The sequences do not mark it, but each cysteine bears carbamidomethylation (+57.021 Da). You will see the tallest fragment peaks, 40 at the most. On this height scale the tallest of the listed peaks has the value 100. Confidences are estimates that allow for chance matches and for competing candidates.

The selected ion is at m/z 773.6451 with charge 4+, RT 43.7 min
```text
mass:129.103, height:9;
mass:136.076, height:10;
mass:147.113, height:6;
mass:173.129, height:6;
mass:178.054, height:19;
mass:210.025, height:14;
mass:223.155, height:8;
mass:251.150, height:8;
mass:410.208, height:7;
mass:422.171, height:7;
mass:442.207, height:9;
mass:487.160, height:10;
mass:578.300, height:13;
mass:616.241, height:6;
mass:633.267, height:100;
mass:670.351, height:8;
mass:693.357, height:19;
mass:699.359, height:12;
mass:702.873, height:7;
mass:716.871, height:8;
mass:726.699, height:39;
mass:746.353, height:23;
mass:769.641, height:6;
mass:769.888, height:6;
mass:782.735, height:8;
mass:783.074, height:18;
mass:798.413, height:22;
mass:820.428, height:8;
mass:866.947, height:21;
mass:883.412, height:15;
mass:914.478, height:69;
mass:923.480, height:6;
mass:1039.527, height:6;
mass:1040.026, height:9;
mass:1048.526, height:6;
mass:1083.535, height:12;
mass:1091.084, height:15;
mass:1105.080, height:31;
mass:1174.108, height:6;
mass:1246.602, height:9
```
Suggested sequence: ISTMRLPDERGPLEHLYSLHIPNCDK
Confidence: very likely, 90%
Modified residues: only the fixed ones
Calculated monoisotopic mass: 3090.5379 Da
Precursor error: +4.3 ppm
Share of listed intensity explained: 83%
Bond coverage: 11 of 25
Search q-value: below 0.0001
Protein's organism: Homo sapiens
Fragment annotation:
m/z 147.113: y1
m/z 422.171: y3
m/z 633.267: y5
m/z 746.353: y6
m/z 883.412: y7
m/z 442.207: y7++
m/z 1083.535: y9
m/z 1246.602: y10
m/z 726.699: y18+++
m/z 914.478: b8
m/z 798.413: b14++
m/z 866.947: b15++
m/z 578.300: b15+++
m/z 923.480: b16++
m/z 670.351: b17+++
m/z 1048.526: b18++
m/z 699.359: b18+++
m/z 1105.080: b19++
m/z 782.735: b20+++
m/z 820.428: b21+++
m/z 129.103: y1-H2O
m/z 616.241: y5-NH3
m/z 1039.527: b18-H2O++
m/z 1040.026: b18-NH3++
m/z 173.129: a2
m/z 223.155: int HL-CO
m/z 251.150: int HL
m/z 487.160: int PNCD
m/z 136.076: imm Y
m/z 783.074: b20+++ 13C

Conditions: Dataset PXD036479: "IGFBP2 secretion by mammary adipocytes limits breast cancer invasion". Species: Homo sapiens. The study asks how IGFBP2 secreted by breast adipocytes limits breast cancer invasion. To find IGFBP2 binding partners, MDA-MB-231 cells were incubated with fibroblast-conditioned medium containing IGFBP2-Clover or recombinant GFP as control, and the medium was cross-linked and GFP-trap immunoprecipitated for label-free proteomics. Conditioned medium cross-linked with DTBP, GFP-trap pull-down, on-bead reduction/alkylation and trypsin digestion, C18 desalting; 50-min gradient LC-MS/MS on Q Exactive HF; label-free quantification in Proteome Discoverer 2.5. The proteins had been digested by trypsin. Which instrument and fragmentation? Q Exactive HF and HCD.